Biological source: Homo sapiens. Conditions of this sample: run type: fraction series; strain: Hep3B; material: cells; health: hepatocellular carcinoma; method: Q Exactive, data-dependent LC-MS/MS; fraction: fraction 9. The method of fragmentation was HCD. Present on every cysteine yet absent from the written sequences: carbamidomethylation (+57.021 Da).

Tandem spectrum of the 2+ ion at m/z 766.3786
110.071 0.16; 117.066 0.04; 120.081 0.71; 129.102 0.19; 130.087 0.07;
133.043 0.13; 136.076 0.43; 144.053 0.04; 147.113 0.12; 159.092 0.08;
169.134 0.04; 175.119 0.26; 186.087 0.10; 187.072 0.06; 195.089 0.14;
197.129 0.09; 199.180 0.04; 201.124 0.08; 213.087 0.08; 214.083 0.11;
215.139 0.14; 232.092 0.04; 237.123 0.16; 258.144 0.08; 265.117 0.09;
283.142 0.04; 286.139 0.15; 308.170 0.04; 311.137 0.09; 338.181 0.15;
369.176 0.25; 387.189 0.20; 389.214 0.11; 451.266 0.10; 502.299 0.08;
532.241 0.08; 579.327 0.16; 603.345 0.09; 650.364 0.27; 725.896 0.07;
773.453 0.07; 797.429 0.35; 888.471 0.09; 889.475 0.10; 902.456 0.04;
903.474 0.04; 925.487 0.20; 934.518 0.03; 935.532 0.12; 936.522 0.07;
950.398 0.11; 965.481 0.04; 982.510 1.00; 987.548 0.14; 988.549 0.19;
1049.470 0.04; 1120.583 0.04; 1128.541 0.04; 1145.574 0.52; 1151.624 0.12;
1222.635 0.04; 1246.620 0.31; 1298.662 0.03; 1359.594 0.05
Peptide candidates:
1. GDITYGQFAQLYR - 99%
Calculated monoisotopic mass: 1530.7467 Da | Error: -2.6 ppm | Matched intensity: 64% | From protein: 1-phosphatidylinositol 4,5-bisphosphate phosphodiesterase gamma-1 (PLCG1, P19174) | Taxon: Homo sapiens | Measured neutral mass: 1530.743 Da | Order not fixed by the main ion series: G1-I3
Matched peaks:
110.071 0.16 (?); 117.066 0.04 (?); 120.081 0.71 (immonium F); 129.102 0.19 (?); 130.087 0.07 (?);
133.043 0.13 (?); 136.076 0.43 (immonium Y); 144.053 0.04 (?); 147.113 0.12 (?); 159.092 0.08 (?);
169.134 0.04 (?); 175.119 0.26 (y(1)+); 186.087 0.10 (int(GQ)); 187.072 0.06 (?); 195.089 0.14 (?);
197.129 0.09 (int(IT-H2O)); 199.180 0.04 (?); 201.124 0.08 (?); 213.087 0.08 (?); 214.083 0.11 (?);
215.139 0.14 (int(IT)); 232.092 0.04 (?); 237.123 0.16 (int(TY-CO)); 258.144 0.08 (a(3)+); 265.117 0.09 (int(TY));
283.142 0.04 (?); 286.139 0.15 (b(3)+); 308.170 0.04 (?); 311.137 0.09 (?); 338.181 0.15 (y(2)+);
369.176 0.25 (b(4)-H2O+); 387.189 0.20 (b(4)+); 389.214 0.11 (?); 451.266 0.10 (y(3)+); 502.299 0.08 (?);
532.241 0.08 (b(5)-H2O+); 579.327 0.16 (y(4)+); 603.345 0.09 (?); 650.364 0.27 (y(5)+); 725.896 0.07 (?);
773.453 0.07 (?); 797.429 0.35 (y(6)+); 888.471 0.09 (?); 889.475 0.10 (?); 902.456 0.04 (?);
903.474 0.04 (?); 925.487 0.20 (y(7)+); 934.518 0.03 (?); 935.532 0.12 (?); 936.522 0.07 (?);
950.398 0.11 (?); 965.481 0.04 (y(8)-NH3+); 982.510 1.00 (y(8)+); 987.548 0.14 (?); 988.549 0.19 (?);
1049.470 0.04 (?); 1120.583 0.04 (?); 1128.541 0.04 (y(9)-NH3+); 1145.574 0.52 (y(9)+); 1151.624 0.12 (?);
1222.635 0.04 (?); 1246.620 0.31 (y(10)+); 1298.662 0.03 (?); 1359.594 0.05 (?)